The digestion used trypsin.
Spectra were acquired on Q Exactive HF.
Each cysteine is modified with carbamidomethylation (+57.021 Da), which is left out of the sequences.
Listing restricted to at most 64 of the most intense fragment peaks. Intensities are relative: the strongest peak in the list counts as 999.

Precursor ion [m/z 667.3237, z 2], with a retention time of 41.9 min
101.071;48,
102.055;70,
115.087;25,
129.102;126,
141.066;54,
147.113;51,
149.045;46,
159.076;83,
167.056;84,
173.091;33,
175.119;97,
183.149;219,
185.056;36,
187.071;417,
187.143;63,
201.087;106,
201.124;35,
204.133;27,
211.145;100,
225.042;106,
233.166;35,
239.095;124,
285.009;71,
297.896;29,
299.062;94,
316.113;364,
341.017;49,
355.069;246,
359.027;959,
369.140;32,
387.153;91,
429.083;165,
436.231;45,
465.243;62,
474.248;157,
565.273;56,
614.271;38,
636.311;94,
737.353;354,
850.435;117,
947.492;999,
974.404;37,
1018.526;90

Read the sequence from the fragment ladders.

The precursor's neutral mass is 1332.633 Da, given m/z 667.3237 and charge 2+.

y ladder from the C-terminus, baseline water + proton = 19.018:
y1 175.119: +156.101 = R
y3 436.231: +261.112 = possibly F + N (order not shown)
y4 565.273: +129.042 = E
y5 636.311: +71.038 = A
y6 737.353: +101.042 = T
y7 850.435: +113.082 = L/I
y8 947.492: +97.057 = P
y9 1018.526: +71.034 = A
Delta mass, final y ion to intact peptide (MH+): 315.11 = possibly E + W (order not shown)

The b-ion series, read from the N-terminus, with a start of 1.007 (one proton):
b? 187.071: +186.064 = possibly W, or A + D, or E + G (order not shown)
b? 316.113: +129.042 = E
b? 387.153: +71.040 = A

That gives [186.064]EAPLTAE[261.112]R; these steps do not settle the rest. Read L as L or I.

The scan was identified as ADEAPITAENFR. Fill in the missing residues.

186.064: AD, 186.064 by calculation
261.112: NF, 261.111 by calculation
Calculated mass 1332.631 Da; observed 1332.633 Da.

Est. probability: 99%
Interpreted peaks:
mz,ion
102.055,imm E
159.076,a2
173.091,int(TA)
175.119,y1
183.149,int(PI-CO)
187.071,b2
201.087,int(EA)
211.145,int(PI)
316.113,b3
369.140,b4-H2O
387.153,b4
436.231,y3
465.243,y8-H2O++
474.248,y8++
565.273,y4
636.311,y5
737.353,y6
850.435,y7
947.492,y8
1018.526,y9